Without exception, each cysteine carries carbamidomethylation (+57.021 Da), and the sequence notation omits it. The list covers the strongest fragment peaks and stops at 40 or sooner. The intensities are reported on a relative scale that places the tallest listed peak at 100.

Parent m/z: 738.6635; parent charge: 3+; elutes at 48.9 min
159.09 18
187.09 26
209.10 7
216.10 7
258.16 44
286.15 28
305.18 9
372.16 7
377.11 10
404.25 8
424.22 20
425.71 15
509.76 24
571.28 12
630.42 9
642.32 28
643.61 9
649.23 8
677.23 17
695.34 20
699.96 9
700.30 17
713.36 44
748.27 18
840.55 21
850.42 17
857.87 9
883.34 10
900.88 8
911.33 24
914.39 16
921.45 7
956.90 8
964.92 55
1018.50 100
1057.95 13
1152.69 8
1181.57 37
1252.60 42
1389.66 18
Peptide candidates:
#1 VWTN[+0.9840]CYHAYPAHAAFGGYK	95%
Elemental formula: C104H136N26O27S
Calculated mass: 2212.9789 Da
Error: -4.6 ppm
Backbone bonds with an ion: 13 of 18
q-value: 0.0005
Neutral mass: 2212.969 Da
Order taken from the database: N4-Y6, G16-K19
Peak labels: {"159.09": "immonium W", "209.10": "int HA", "258.16": "a2", "286.15": "b2", "372.16": "int YHA", "377.11": "int TN[+0.9840]C", "424.22": "y4", "425.71": "y8++", "509.76": "y10++", "571.28": "y5", "642.32": "y6", "643.61": "y17+++", "695.34": "y13++", "713.36": "y7", "850.42": "y8", "914.39": "y16++", "921.45": "y9", "964.92": "y17++", "1018.50": "y10", "1057.95": "y18++", "1181.57": "y11", "1252.60": "y12", "1389.66": "y13"}

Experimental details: For digestion, trypsin was used. Instrument: Orbitrap Fusion Lumos (fragmentation by HCD).